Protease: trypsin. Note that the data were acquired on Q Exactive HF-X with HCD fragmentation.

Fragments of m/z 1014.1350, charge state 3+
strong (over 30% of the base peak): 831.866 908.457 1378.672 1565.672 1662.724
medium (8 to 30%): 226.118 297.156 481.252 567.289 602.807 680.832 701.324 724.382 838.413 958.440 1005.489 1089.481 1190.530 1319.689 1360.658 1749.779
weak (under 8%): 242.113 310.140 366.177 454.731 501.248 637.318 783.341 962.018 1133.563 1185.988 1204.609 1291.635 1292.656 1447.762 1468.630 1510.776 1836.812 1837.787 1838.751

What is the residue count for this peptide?
27 residues long.

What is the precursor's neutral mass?
3039.383 Da; that is (m/z − 1.00728) times 3.

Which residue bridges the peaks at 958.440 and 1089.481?
The distance between the peaks is 131.041, which fits the residue mass of methionine (M), 131.040.

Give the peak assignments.
- internal-PQ, 226.12
- internal-APQ, 297.16
- internal-PPD, 310.14
- b9++, 454.73
- b4, 481.25
- y3, 501.25
- b11++, 567.29
- b12++, 602.81
- b13-H2O++, 637.32
- b14-H2O++, 680.83
- y5, 701.32
- y12++, 783.34
- y13++, 831.87
- b9, 908.46
- y7, 958.44
- y8, 1089.48
- b11, 1133.56
- y9, 1190.53
- b12, 1204.61
- b13, 1291.64
- b14-H2O, 1360.66
- b14, 1378.67
- y11, 1468.63
- y12, 1565.67
- y13, 1662.72

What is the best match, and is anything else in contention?
KQSHPTSAAPQASSPPDYTMAWAEYYR, very strong

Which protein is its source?
Far upstream element (FUSE) binding protein 3 (Fubp3, Q3TIX6), residues 523 to 549.